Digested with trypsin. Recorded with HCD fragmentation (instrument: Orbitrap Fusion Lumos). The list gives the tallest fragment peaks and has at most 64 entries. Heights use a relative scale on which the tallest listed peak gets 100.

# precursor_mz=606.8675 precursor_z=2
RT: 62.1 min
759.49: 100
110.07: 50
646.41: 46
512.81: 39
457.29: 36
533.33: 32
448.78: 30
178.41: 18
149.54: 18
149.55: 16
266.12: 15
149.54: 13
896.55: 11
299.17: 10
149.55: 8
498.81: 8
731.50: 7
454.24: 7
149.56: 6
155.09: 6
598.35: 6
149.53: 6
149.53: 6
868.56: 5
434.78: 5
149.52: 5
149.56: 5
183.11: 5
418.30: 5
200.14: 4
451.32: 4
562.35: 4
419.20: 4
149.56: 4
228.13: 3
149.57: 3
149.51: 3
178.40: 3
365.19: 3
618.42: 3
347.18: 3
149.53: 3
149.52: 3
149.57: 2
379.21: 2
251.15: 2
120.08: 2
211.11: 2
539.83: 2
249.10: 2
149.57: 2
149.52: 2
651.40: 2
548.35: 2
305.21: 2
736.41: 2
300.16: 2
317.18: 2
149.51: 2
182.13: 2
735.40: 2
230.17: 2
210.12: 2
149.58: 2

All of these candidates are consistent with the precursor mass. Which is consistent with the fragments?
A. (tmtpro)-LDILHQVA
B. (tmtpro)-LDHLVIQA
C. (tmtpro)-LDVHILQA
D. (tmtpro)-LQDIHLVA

(tmtpro)-LDILHQVA, option A. Counting the matched b and y ions gives 10 for A, 3 for B, 3 for C and 3 for D.

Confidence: firm
Ion assignments: 110.07 = immonium H; 200.14 = QV-28 internal; 228.13 = QV internal; 251.15 = LH internal; 266.12 = HQ internal; 299.17 = y3-18; 300.16 = y3-17; 305.21 = whole tag; 317.18 = y3; 365.19 = HQV internal; 379.21 = LHQ internal; 418.30 = b1; 448.78 = b5(2+); 454.24 = y4; 512.81 = b6(2+); 533.33 = b2; 562.35 = b7(2+); 598.35 = precursor-17(2+); 618.42 = a3; 646.41 = b3; 731.50 = a4; 759.49 = b4; 868.56 = a5; 896.55 = b5